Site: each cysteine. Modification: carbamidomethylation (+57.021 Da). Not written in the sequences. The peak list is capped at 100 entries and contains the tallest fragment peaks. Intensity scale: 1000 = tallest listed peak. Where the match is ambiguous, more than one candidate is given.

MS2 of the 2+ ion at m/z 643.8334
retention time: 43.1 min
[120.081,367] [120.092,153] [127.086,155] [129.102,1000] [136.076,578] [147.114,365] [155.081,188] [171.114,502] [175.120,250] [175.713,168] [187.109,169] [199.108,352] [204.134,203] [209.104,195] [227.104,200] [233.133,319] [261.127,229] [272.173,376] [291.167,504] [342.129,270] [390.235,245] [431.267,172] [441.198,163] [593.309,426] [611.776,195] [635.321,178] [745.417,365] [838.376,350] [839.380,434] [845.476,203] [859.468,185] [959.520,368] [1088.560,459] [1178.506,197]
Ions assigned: 147.114 (y1), 204.134 (y2), 291.167 (y3), 390.235 (y4), 745.417 (y7), 959.520 (y9), 1088.560 (y10), 593.309 (y11 2+), 199.108 (b2), 129.102 (y1-H2O), 187.109 (y2-NH3), 171.114 (a2), 635.321 (parent-NH3 2+), 342.129 (int(PED)), 441.198 (int(PEDV))
Peptide matches:
1) TPEDVQNIVSGK	0.99
Mods: none | Precursor mass error: +0.7 ppm | Matched intensity: 53% | Backbone bonds with an ion: 8 of 11 | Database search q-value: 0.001 | Precursor neutral mass: 1285.652 Da | Residues whose order the peaks leave open: D4-V5, Q6-I8

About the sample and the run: Protein cleavage by trypsin. Spectrometer: Q Exactive HF.